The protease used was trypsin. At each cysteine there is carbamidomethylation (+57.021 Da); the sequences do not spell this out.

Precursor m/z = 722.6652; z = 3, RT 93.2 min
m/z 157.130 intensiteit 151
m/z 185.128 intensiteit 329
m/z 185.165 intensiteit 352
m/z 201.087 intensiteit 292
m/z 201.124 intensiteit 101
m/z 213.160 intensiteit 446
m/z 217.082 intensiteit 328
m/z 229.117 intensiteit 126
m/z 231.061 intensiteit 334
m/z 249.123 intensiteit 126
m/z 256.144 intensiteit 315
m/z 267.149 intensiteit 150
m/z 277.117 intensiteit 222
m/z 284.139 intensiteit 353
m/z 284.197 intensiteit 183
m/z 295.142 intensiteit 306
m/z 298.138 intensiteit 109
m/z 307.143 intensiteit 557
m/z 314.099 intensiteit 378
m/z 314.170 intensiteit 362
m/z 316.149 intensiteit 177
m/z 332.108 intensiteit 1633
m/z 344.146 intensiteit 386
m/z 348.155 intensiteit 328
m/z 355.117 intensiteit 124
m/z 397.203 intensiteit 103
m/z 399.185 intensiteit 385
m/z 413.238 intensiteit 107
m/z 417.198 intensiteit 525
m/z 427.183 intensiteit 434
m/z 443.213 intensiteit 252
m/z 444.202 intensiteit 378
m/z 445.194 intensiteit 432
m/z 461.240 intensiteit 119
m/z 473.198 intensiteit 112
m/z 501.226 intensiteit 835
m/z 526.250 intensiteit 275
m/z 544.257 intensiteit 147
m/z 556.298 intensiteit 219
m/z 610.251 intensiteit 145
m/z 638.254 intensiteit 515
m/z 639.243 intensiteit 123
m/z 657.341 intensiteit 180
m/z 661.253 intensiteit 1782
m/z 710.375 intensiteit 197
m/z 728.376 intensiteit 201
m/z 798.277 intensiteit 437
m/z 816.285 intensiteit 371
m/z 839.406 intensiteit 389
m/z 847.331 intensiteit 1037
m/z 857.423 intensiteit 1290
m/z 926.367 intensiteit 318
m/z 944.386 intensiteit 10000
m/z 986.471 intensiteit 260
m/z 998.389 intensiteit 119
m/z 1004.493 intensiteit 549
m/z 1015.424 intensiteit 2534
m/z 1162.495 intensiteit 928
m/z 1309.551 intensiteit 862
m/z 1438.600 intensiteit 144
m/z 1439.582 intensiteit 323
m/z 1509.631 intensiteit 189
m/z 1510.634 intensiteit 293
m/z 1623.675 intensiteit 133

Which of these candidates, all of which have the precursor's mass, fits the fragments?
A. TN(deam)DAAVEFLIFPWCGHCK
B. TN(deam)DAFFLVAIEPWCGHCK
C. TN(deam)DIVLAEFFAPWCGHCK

Candidate C.

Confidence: very strong
Annotated peaks:
- int LA, 185.128
- int IV-CO, 185.165
- int AE, 201.087
- int DI-CO, 201.124
- int IV, 213.160
- b2, 217.082
- int DI, 229.117
- int N(deam)D, 231.061
- int EF-CO, 249.123
- int PW-CO, 256.144
- int FF-CO, 267.149
- int EF, 277.117
- int PW, 284.139
- int VLA, 284.197
- int FF, 295.142
- y2, 307.143
- b3-H2O, 314.099
- int LAE, 314.170
- b3, 332.108
- int N(deam)DI, 344.146
- int AEF, 348.155
- int CGH, 355.117
- int VLAE, 413.238
- a4, 417.198
- b4-H2O, 427.183
- int N(deam)DIV, 443.213
- y3, 444.202
- b4, 445.194
- int LAEF, 461.240
- y4, 501.226
- b5-H2O, 526.250
- b5, 544.257
- int PWCGH, 638.254
- b6, 657.341
- y5, 661.253
- b7-H2O, 710.375
- b7, 728.376
- int PWCGHC, 798.277
- b8-H2O, 839.406
- y6, 847.331
- b8, 857.423
- y7, 944.386
- b9-H2O, 986.471
- y8-NH3, 998.389
- b9, 1004.493
- y8, 1015.424
- y9, 1162.495
- y10, 1309.551
- y11, 1438.600
- y12, 1509.631
- y12 iso1, 1510.634